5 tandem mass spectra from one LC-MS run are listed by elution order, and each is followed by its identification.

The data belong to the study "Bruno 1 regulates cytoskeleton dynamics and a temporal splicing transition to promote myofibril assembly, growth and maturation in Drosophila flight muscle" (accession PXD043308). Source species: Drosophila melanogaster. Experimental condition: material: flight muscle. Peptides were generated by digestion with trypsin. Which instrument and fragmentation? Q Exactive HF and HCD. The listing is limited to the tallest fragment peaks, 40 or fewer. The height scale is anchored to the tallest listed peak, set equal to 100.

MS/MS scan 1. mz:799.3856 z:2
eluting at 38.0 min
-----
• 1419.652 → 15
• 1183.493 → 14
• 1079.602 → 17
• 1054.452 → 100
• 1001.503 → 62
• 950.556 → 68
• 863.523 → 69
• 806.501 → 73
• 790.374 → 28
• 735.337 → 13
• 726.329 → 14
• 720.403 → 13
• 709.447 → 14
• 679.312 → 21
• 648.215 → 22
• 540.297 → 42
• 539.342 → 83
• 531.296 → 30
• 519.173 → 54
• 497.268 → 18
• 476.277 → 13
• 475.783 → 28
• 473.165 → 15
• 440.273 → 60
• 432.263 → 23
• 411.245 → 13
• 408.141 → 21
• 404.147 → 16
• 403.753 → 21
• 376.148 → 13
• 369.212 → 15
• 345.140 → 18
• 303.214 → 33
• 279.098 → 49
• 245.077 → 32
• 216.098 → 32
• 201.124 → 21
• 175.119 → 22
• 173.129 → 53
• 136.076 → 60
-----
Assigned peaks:
y4	539.342
y7	806.501
y8	863.523
y9	950.556
imm Y	136.076
y3	440.273
b4	519.173
int YD	279.098
y10²⁺	540.297
y2	303.214
int DE	245.077
y10-H2O²⁺	531.296
y9²⁺	475.783
precursor-H2O²⁺	790.374
y8²⁺	432.263
b5	648.215
int EYD	408.141
y7²⁺	403.753
y10	1079.602
b3	404.147
b13²⁺	726.329
y6	709.447
a3	376.148
Putative peptide: [Gln->pyro-Glu]-QEYDESGPGIVHRK
How sure: 0.99
Close rivals: nothing close
Mass error: +2.1 ppm | Measured neutral mass: 1596.757 Da

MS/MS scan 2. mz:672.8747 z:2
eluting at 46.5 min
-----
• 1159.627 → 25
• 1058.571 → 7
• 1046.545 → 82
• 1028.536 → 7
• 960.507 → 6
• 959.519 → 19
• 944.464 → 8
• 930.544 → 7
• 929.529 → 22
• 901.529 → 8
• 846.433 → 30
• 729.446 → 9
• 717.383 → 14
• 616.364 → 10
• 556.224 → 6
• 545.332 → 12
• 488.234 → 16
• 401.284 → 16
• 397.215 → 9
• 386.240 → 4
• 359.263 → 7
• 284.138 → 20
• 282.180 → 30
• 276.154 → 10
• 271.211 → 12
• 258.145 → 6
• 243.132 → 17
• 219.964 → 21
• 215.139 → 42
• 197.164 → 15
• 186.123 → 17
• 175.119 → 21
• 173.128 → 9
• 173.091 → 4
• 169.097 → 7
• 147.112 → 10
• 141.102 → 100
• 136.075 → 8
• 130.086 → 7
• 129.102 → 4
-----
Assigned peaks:
y10	1046.545
y8	846.433
b3-NH3	282.180
y11	1159.627
y1	175.119
y9	959.519
b2	186.123
a3	271.211
b2-NH3	169.097
y10-H2O	1028.536
b4	386.240
Putative peptide: GKLSLVDLAGSER
How sure: 0.85
Close rivals: nothing close
Mass error: -4.5 ppm | From protein: Kinesin-like protein (Kif3C, Q9V4A1) | Organism: Drosophila melanogaster | Measured neutral mass: 1343.735 Da

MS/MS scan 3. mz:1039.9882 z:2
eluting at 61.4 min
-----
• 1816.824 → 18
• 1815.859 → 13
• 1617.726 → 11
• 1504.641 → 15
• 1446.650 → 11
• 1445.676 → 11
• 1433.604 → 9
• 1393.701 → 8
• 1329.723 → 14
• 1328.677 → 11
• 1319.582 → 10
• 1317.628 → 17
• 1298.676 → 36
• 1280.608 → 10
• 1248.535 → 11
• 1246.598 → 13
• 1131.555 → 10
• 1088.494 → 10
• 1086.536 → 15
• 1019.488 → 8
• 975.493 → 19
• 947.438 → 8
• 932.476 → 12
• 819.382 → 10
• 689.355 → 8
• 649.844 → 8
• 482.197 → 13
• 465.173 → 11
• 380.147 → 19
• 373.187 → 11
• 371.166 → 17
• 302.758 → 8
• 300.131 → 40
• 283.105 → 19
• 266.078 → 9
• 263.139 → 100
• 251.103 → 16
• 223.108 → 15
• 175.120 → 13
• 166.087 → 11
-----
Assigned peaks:
y13	1504.641
y1	175.120
y14	1617.726
y10	1248.535
y9	1088.494
y12	1433.604
Putative peptide: FGGTVLANAC[Carbamidomethyl]GPC[Carbamidomethyl]IGQWDR
How sure: 0.90
Close rivals: NGQAGAADLAYNHYGLAQPF picked at isotope +1 (prob. 0.05)
More than one sequence is compatible with the scan.
Mass error: +7.5 ppm | Measured neutral mass: 2077.962 Da

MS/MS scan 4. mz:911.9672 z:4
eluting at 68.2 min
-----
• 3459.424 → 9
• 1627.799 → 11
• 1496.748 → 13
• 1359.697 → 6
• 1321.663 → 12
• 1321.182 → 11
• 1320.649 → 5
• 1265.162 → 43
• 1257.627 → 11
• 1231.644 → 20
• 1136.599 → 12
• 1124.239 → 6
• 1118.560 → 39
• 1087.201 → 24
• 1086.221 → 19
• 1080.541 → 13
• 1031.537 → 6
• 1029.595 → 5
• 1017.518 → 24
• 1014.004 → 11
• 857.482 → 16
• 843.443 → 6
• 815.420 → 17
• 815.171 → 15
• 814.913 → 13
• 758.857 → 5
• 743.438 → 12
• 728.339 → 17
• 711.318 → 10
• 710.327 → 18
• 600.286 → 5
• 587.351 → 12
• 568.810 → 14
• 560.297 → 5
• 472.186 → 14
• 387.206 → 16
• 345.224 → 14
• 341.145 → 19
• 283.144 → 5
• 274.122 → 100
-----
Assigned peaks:
b2	274.122
y10	1118.560
y9	1017.518
y11	1231.644
int PNE	341.145
b3	387.206
y8	857.482
y3	345.224
y13	1496.748
y7	743.438
y5	587.351
y14	1627.799
y12	1359.697
Putative peptide: C[Carbamidomethyl]IIPNEM[Oxidation]KQPGVVDAHLVMHQLTC[Carbamidomethyl]NGVLEGIR
How sure: 0.85
Close rivals: C[Carbamidomethyl]IIPNEMKQPGVVDAHLVM[Oxidation]HQLTC[Carbamidomethyl]NGVLEGIR (prob. 0.05)
Too few site-determining ions to place the modification firmly.
Mass error: +8.3 ppm | Measured neutral mass: 3643.840 Da

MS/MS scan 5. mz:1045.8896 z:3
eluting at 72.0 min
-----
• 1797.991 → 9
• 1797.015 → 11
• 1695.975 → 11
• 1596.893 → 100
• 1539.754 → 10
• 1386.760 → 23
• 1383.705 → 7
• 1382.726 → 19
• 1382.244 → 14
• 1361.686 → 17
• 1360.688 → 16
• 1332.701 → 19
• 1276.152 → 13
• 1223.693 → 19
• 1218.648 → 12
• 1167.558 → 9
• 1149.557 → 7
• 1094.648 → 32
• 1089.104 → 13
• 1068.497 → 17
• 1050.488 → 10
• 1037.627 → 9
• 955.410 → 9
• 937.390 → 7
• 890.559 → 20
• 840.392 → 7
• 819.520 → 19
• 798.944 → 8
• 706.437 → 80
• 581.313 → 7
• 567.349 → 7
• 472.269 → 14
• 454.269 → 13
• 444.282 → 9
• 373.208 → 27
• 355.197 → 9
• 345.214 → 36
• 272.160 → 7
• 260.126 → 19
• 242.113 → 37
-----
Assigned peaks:
y14	1596.893
y6	706.437
b3-H2O	242.113
y6-NH3²⁺	345.214
y10	1094.648
b4	373.208
y12	1386.760
y8	890.559
y11	1223.693
y25²⁺	1332.701
b3	260.126
y7	819.520
y26²⁺	1382.244
b5	472.269
y20²⁺	1089.104
y24²⁺	1276.152
b5-H2O	454.269
y23²⁺	1218.648
y15	1695.975
y16	1797.015
b16	1539.754
y9	1037.627
a5	444.282
b4-H2O	355.197
y14²⁺	798.944
int TGI	272.160
b6-H2O	567.349
Putative peptide: TTGIVLDSGDGVSHTVPIYEGFALPHAILR
How sure: 0.99
Close rivals: nothing close
Mass error: +2.2 ppm | From protein: Actin, indirect flight muscle (Act88F, P83967) | Organism: Drosophila melanogaster | Measured neutral mass: 3134.647 Da